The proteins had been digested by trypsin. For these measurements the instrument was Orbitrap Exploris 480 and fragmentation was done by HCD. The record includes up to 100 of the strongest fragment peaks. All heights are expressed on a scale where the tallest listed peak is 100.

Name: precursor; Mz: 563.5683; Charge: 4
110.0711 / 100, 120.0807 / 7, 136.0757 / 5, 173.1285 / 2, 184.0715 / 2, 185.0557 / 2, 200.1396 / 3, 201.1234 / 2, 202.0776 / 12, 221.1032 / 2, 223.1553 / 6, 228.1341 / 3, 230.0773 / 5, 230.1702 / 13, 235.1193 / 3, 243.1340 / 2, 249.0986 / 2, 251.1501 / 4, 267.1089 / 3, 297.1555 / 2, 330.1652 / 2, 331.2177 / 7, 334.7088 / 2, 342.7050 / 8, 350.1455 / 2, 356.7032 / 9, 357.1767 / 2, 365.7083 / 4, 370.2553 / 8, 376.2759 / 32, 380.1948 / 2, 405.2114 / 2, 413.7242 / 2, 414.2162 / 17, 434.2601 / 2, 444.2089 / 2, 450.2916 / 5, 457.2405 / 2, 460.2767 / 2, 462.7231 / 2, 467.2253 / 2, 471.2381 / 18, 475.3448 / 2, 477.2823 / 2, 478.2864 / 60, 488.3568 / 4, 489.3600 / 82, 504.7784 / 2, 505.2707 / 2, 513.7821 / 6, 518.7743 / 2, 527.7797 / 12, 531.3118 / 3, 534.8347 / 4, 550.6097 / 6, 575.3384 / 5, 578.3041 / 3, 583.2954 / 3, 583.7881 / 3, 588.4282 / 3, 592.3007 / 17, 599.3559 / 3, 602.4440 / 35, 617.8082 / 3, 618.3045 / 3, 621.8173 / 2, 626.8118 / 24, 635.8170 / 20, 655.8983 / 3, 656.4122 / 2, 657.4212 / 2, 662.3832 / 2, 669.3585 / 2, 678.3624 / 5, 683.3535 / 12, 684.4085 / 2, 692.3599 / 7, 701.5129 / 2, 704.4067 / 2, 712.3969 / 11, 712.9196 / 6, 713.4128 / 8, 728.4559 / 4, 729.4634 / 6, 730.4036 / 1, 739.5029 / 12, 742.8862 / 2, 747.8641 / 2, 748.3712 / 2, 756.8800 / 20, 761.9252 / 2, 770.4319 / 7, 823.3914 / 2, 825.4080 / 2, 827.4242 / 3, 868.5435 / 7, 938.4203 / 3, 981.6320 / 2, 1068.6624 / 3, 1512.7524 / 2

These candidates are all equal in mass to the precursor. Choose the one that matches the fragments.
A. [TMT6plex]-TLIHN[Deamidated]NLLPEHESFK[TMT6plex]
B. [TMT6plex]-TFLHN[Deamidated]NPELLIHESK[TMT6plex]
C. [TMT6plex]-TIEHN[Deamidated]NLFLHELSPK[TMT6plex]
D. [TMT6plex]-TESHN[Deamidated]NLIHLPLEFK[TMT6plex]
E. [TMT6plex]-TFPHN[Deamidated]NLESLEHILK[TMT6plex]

Answer: E

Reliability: high
Next best: [TMT6plex]-TFPHNN[Deamidated]LESLEHILK[TMT6plex] (very low)
Ion assignments, assuming the first: 110.0711 immonium H | 120.0807 immonium F | 173.1285 int SL-CO | 200.1396 int NL-CO | 201.1234 int SL | 223.1553 int HI-CO | 228.1341 int NL | 230.0773 int N[Deamidated]N | 230.1702 tag ion | 235.1193 int PH | 243.1340 int LE | 249.0986 int EH-H2O | 251.1501 int HI | 267.1089 int EH | 330.1652 int LES | 331.2177 b1 | 350.1455 int PHN[Deamidated] | 356.7032 b4²⁺ | 357.1767 int NLE | 370.2553 y4²⁺ | 376.2759 y1 | 380.1948 int LEH | 405.2114 b5-H2O²⁺ | 414.2162 b5²⁺ | 444.2089 int NLES | 450.2916 a2 | 460.2767 b2-H2O | 462.7231 b6-NH3²⁺ | 467.2253 int SLEH | 471.2381 b6²⁺ | 478.2864 b2 | 489.3600 y2 | 518.7743 b7-H2O²⁺ | 527.7797 b7²⁺ | 534.8347 y7²⁺ | 550.6097 b12³⁺ | 575.3384 b3 | 583.2954 b8-H2O²⁺ | 583.7881 b8-NH3²⁺ | 592.3007 b8²⁺ | 599.3559 y8²⁺ | 602.4440 y3 | 626.8118 b9-H2O²⁺ | 635.8170 b9²⁺ | 655.8983 y9²⁺ | 683.3535 b10-H2O²⁺ | 692.3599 b10²⁺ | 704.4067 y10-NH3²⁺ | 712.3969 b4 | 712.9196 y10²⁺ | 739.5029 y4 | 748.3712 b11-NH3²⁺ | 756.8800 b11²⁺ | 761.9252 y11-NH3²⁺ | 770.4319 y11²⁺ | 825.4080 b12²⁺ | 827.4242 b5 | 868.5435 y5 | 981.6320 y6 | 1068.6624 y7 | 1512.7524 b11